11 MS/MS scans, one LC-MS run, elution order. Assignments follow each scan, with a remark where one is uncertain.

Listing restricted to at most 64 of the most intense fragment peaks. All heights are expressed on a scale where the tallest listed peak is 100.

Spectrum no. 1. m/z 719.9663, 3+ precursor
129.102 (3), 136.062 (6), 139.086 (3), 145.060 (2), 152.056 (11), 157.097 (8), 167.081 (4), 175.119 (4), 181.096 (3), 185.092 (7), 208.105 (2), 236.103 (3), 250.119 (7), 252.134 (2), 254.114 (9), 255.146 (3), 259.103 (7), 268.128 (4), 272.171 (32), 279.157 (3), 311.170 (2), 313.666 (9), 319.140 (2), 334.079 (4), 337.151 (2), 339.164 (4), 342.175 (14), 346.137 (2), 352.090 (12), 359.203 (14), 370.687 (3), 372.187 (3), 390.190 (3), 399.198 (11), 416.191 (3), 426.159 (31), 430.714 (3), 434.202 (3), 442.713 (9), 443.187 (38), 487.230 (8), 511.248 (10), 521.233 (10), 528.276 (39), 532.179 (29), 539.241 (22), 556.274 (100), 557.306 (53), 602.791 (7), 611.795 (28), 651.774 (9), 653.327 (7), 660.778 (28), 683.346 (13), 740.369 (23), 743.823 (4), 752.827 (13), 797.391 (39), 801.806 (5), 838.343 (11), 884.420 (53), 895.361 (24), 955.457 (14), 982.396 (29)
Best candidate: unassigned
Measured neutral mass: 2156.877 Da

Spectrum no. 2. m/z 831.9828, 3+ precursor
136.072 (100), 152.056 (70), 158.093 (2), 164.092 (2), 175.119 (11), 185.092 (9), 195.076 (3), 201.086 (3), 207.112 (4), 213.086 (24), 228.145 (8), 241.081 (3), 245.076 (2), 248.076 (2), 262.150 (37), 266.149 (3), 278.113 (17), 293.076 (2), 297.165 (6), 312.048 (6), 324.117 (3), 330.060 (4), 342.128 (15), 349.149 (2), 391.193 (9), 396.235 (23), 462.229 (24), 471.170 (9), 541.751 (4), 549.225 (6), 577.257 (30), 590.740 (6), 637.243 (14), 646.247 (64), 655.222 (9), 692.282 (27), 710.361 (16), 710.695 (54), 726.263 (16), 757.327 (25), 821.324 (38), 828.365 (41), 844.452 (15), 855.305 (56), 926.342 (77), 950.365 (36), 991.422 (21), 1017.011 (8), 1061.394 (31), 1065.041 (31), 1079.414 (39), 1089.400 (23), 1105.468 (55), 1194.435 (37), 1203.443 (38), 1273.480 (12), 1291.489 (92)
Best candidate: RASVC[+57.0215]AEAY[+79.9663]N[+0.9840]PDEEEDDAESR [0.90]
Chemical formula: C95H145N28O47PS
Precursor error: -0.4 ppm
Cleavages seen: 13 of 20
Measured neutral mass: 2492.927 Da
Stretches of unproven order: R1-A2, V4-N10
What each peak is: 175.12 y(1), 262.15 y(2), 391.19 y(3), 462.23 y(4), 577.26 y(5), 692.28 y(6), 821.32 y(7), 950.37 y(8), 1079.41 y(9), 1194.44 y(10), 1291.49 y(11), 646.25 y(11)++, 228.15 b(2), 158.09 b(3)++, 1203.44 b(10), 1061.39 y(9)-H2O, 1273.48 y(11)-H2O, 637.24 y(11)-H2O++, 297.17 b(3)-H2O, 396.24 b(4)-H2O, 757.33 b(7)-NH3, 828.37 b(8)-NH3, 185.09 internal N[+0.9840]P-CO, 201.09 internal AE, 213.09 internal N[+0.9840]P, 245.08 internal DE, 324.12 internal PDE-H2O, 342.13 internal PDE, 471.17 internal PDEE

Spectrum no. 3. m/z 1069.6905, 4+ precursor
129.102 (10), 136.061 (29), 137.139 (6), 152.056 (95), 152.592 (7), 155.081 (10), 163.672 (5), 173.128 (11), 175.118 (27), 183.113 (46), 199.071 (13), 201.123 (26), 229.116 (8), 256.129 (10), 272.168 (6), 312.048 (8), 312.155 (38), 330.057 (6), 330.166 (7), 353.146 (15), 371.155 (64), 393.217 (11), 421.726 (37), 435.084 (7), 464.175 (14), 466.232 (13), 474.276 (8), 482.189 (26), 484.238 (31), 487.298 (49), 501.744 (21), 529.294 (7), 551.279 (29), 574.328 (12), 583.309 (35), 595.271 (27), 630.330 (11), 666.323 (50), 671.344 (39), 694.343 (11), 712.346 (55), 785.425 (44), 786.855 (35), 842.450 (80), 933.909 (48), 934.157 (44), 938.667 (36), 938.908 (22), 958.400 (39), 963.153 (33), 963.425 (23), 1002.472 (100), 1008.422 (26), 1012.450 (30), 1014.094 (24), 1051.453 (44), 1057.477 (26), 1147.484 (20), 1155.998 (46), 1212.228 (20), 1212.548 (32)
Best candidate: LSEPGTDLVEPS[+79.9663]PKHT[+79.9663]PNTSDNEGS[+79.9663]DTEVC[+57.0215]GPNSPSKR [0.25]; alternatively LSEPGTDLVEPS[+79.9663]PKHTPNTS[+79.9663]DNEGS[+79.9663]DTEVC[+57.0215]GPNSPSKR [0.15]; alternatively LSEPGTDLVEPS[+79.9663]PKHTPNT[+79.9663]SDNEGS[+79.9663]DTEVC[+57.0215]GPNSPSKR [0.05]; alternatively LSEPGTDLVEPSPKHT[+79.9663]PNTS[+79.9663]DNEGS[+79.9663]DTEVC[+57.0215]GPNSPSKR [0.05]
Measured neutral mass: 4274.733 Da
What each peak is for the first candidate: 175.12 y(1), 487.30 y(4), 574.33 y(5), 785.43 y(7), 393.22 y(7)++, 842.45 y(8), 421.73 y(8)++, 1002.47 y(9), 501.74 y(9)++, 551.28 y(10)++, 666.32 y(12)++, 201.12 b(2), 330.17 b(3), 484.24 b(5), 671.34 y(6)-NH3, 786.86 y(15)-H3PO4++, 183.11 b(2)-H2O, 312.16 b(3)-H2O, 466.23 b(5)-H2O, 173.13 a(2), 155.08 internal PG, 229.12 internal DL, 256.13 internal PGT, 371.16 internal SEPG, 583.31 internal PGTDLV

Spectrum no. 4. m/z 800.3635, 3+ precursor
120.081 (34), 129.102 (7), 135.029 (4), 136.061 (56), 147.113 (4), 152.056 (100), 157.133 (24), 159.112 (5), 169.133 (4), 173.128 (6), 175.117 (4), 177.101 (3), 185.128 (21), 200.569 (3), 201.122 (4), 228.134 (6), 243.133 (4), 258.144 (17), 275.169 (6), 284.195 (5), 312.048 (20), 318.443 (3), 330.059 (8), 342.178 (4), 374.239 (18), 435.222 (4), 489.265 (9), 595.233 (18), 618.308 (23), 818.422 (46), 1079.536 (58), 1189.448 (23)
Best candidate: ALVSS[+79.9663]HSDNESLGGFSIEDVQK [0.30]; alternatively ALVS[+79.9663]SHSDNESLGGFSIEDVQK [0.30]; alternatively ALVSSHS[+79.9663]DNESLGGFSIEDVQK [0.25]; alternatively ALVSSHSDNES[+79.9663]LGGFSIEDVQK [0.05]
Measured neutral mass: 2398.069 Da
What each peak is for the first candidate: 147.11 y(1), 275.17 y(2), 374.24 y(3), 489.27 y(4), 618.31 y(5), 818.42 y(7), 1079.54 y(10), 185.13 b(2), 284.20 b(3), 129.10 y(1)-H2O, 258.14 y(2)-NH3, 1189.45 b(11)-H2O, 595.23 b(11)-H2O++, 157.13 a(2), 173.13 internal SL-CO, 201.12 internal SL, 228.13 internal VQ, 243.13 internal IE, 120.08 Imm-F

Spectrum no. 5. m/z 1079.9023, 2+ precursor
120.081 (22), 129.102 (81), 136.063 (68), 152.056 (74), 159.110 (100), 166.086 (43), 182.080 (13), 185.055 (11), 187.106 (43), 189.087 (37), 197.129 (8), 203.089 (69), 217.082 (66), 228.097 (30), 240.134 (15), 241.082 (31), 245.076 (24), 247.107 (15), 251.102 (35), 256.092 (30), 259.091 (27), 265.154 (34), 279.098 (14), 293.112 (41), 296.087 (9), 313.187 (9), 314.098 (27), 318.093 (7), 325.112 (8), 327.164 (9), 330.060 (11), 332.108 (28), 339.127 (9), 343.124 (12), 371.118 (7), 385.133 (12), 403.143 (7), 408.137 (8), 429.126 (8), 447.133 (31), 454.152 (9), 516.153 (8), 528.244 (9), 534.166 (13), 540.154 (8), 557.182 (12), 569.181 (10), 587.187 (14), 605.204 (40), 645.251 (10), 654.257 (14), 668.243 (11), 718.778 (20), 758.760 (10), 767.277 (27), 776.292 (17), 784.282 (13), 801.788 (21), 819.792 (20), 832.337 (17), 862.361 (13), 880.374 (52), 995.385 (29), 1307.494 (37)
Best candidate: SEDDSAKFDS[+79.9663]NEEDSASVF [0.98]
Chemical formula: C85H124N21O43P
Precursor error: +0.0 ppm
Cleavages seen: 9 of 18
Measured neutral mass: 2157.790 Da
Stretches of unproven order: S1-E2, K7-F8, S10-S17
What each peak is: 166.09 y(1), 265.15 y(2), 217.08 b(2), 332.11 b(3), 447.13 b(4), 534.17 b(5), 605.20 b(6), 880.37 b(8), 995.39 b(9), 314.10 b(3)-H2O, 429.13 b(4)-H2O, 516.15 b(5)-H2O, 587.19 b(6)-H2O, 862.36 b(8)-H2O, 1307.49 b(12)-H3PO4, 654.26 b(12)-H3PO4++, 718.78 b(13)-H3PO4++, 758.76 b(13)-H2O++, 776.29 b(14)-H3PO4++, 189.09 a(2), 318.09 internal DDS, 403.14 internal EDSA, 120.08 Imm-F

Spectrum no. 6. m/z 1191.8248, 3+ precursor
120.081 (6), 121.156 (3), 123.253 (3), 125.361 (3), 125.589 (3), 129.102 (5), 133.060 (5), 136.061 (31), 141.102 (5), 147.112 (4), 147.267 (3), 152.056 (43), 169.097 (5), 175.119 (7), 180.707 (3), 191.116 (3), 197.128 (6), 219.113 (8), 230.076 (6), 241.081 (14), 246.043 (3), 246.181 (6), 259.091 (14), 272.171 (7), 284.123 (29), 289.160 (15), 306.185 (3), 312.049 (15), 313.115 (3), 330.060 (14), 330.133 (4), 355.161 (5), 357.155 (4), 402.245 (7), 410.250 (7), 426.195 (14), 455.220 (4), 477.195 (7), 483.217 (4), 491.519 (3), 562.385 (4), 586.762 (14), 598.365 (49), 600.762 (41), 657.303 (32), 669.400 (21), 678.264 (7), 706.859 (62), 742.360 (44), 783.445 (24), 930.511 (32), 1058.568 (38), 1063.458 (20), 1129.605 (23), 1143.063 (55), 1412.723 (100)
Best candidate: FAEEPMQS[+79.9663]DSEDGEEEEAAPADAGAFNAPVINR [0.55]; alternatively FAEEPMQSDS[+79.9663]EDGEEEEAAPADAGAFNAPVINR [0.35]
Measured neutral mass: 3572.453 Da
What each peak is for the first candidate: 175.12 y(1), 289.16 y(2), 402.25 y(3), 598.37 y(5), 669.40 y(6), 783.45 y(7), 930.51 y(8), 1058.57 y(10), 1129.61 y(11), 1412.72 y(14), 706.86 y(14)++, 219.11 b(2), 477.20 b(4), 191.12 a(2), 141.10 internal AP-CO, 169.10 internal AP, 197.13 internal PV, 241.08 internal EE-H2O, 259.09 internal EE, 284.12 internal PAD, 355.16 internal APAD, 357.16 internal PMQ, 483.22 internal PADAGA, 120.08 Imm-F

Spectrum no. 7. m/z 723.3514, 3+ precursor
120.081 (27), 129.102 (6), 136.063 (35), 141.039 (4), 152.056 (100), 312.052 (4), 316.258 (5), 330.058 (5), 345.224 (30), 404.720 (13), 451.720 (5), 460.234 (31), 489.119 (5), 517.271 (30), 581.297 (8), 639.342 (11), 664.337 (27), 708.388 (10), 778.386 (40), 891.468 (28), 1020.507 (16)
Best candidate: KPANDITS[+79.9663]QLEINFGDLGR [0.60]; alternatively KPANDIT[+79.9663]SQLEINFGDLGR [0.30]
Measured neutral mass: 2167.032 Da
What each peak is for the first candidate: 345.22 y(3), 517.27 y(5), 664.34 y(6), 778.39 y(7), 891.47 y(8), 1020.51 y(9), 639.34 b(6), 120.08 Imm-F

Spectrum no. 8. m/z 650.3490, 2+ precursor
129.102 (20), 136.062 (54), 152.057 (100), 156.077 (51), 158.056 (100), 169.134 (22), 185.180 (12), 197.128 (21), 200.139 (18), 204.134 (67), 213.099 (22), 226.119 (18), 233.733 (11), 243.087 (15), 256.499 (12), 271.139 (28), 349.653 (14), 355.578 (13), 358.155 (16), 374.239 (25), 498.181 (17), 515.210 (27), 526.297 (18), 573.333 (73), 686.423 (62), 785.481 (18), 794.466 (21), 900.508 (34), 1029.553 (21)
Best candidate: [+43.0058]-NIEDVIAQGIGK [0.85]
Chemical formula: C55H94N16O20
Precursor error: +0.3 ppm
Cleavages seen: 8 of 11
Measured neutral mass: 1298.683 Da
Stretches of unproven order: A7-Q8, G9-I10, G11-K12
What each peak is: 204.13 y(2), 374.24 y(4), 573.33 y(6), 686.42 y(7), 785.48 y(8), 900.51 y(9), 1029.55 y(10), 158.06 b(1), 271.14 b(2), 515.21 b(4), 129.10 y(1)-H2O, 498.18 b(4)-NH3

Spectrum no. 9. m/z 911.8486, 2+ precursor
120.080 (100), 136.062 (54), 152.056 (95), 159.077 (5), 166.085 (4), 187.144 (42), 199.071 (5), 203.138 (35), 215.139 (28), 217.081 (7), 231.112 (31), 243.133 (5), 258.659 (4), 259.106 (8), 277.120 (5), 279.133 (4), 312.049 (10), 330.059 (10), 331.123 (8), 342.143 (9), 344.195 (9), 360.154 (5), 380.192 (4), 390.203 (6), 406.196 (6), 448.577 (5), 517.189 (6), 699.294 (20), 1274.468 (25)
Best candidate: ASGDGES[+79.9663]LDEDSEFTLA [0.45]; alternatively ASGDGESLDEDS[+79.9663]EFTLA [0.35]; alternatively ASGDGESLDEDSEFT[+79.9663]LA [0.05]
Measured neutral mass: 1821.683 Da
What each peak is for the first candidate: 203.14 y(2), 159.08 b(2), 331.12 b(4), 517.19 b(6), 699.29 b(8)-H3PO4, 1274.47 b(13)-H3PO4, 120.08 Imm-F

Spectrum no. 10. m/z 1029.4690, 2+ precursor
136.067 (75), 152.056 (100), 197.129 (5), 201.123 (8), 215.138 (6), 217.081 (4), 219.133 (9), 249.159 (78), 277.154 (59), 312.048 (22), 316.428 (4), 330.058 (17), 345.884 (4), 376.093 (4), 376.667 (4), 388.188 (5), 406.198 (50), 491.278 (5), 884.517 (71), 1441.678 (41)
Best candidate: YIEIDS[+79.9663]DEEPRGELLSL [0.90]
Chemical formula: C86H137N20O36P
Precursor error: -0.4 ppm
Cleavages seen: 4 of 16
Measured neutral mass: 2056.923 Da
Stretches of unproven order: Y1-I2, I4-E9, P10-L15, S16-L17
What each peak is: 219.13 y(2), 884.52 y(8), 277.15 b(2), 406.20 b(3), 201.12 y(2)-H2O, 1441.68 y(13)-H3PO4, 388.19 b(3)-H2O, 249.16 a(2)

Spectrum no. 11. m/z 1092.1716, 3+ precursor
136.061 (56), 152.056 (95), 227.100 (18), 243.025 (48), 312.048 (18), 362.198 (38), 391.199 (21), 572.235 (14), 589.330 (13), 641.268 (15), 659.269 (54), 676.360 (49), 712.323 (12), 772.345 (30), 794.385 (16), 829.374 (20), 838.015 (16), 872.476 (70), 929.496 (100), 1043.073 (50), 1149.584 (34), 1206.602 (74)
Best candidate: S[+79.9663]LSEMEIGMVVGGPEASAAATGGYGPVSGAVSGAK [0.50]; alternatively SLS[+79.9663]EMEIGMVVGGPEASAAATGGYGPVSGAVSGAK [0.40]
Measured neutral mass: 3273.493 Da
What each peak is for the first candidate: 362.20 y(4), 589.33 y(7), 676.36 y(8), 872.48 y(10), 929.50 y(11), 1149.58 y(13), 1206.60 y(14), 659.27 b(6)-H3PO4, 772.35 b(7)-H3PO4, 829.37 b(8)-H3PO4, 227.10 internal PE

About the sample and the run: Source organism: Homo sapiens. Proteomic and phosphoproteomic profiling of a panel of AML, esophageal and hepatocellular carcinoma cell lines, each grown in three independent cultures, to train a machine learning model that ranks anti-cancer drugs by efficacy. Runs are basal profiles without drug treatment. Recorded for this sample: material: cancer cell line. Proteins were cut into peptides with trypsin. MS instrument: Q Exactive Plus.